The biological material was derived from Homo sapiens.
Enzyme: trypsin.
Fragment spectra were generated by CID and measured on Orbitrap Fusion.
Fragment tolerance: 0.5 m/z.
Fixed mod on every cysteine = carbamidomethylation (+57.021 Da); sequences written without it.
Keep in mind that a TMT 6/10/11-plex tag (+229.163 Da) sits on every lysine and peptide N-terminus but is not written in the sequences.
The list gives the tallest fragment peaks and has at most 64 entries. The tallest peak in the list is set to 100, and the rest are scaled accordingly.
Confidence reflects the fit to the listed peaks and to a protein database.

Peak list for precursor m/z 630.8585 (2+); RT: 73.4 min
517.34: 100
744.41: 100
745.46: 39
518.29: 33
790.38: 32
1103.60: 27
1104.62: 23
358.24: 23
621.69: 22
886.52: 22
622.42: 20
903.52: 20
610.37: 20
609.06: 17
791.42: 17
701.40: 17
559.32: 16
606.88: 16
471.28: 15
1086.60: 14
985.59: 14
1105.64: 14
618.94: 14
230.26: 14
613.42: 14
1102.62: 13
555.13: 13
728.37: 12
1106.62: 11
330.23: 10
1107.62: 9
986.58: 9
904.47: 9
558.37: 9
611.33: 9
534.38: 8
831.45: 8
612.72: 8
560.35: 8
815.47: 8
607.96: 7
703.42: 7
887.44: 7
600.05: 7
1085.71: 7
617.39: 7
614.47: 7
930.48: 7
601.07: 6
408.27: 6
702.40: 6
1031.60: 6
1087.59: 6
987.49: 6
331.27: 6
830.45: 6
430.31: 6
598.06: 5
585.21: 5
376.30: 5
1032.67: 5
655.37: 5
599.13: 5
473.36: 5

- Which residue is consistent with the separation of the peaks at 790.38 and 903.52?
  The match is leucine or isoleucine (L/I): gap 113.14, residue mass 113.08.

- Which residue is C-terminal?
  That is arginine (R).

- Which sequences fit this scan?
  QLSADAAVTR - firm, 99%

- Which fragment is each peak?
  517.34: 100 y5
744.41: 100 b5
745.46: 39 b5 M+1
518.29: 33 y5 M+1
790.38: 32 y8
1103.60: 27 unknown
1104.62: 23 unknown
358.24: 23 b1
621.69: 22 p-H2O++
886.52: 22 b7
622.42: 20 unknown
903.52: 20 y9
610.37: 20 unknown
609.06: 17 unknown
791.42: 17 y8 M+1
701.40: 17 unknown
559.32: 16 unknown
606.88: 16 unknown
471.28: 15 b2
1086.60: 14 b9
985.59: 14 b8
1105.64: 14 unknown
618.94: 14 unknown
230.26: 14 unknown
613.42: 14 unknown
1102.62: 13 unknown
555.13: 13 unknown
728.37: 12 unknown
1106.62: 11 unknown
330.23: 10 a1
1107.62: 9 unknown
986.58: 9 b8 M+1
904.47: 9 y9 M+1
558.37: 9 b3
611.33: 9 unknown
534.38: 8 unknown
831.45: 8 unknown
612.72: 8 unknown
560.35: 8 unknown
815.47: 8 b6
607.96: 7 unknown
703.42: 7 y7
887.44: 7 b7 M+1
600.05: 7 unknown
1085.71: 7 unknown
617.39: 7 unknown
614.47: 7 unknown
930.48: 7 unknown
601.07: 6 unknown
408.27: 6 unknown
702.40: 6 unknown
1031.60: 6 unknown
1087.59: 6 b9 M+1
987.49: 6 unknown
331.27: 6 unknown
830.45: 6 unknown
430.31: 6 unknown
598.06: 5 unknown
585.21: 5 unknown
376.30: 5 unknown
1032.67: 5 unknown
655.37: 5 unknown
599.13: 5 unknown
473.36: 5 unknown

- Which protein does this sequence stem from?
  Protein phosphatase 1 regulatory subunit 29 (ELFN2, Q5R3F8), residues 617 to 626.

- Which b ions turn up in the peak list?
  b1, b2, b3, b5, b6, b7, b8 and b9.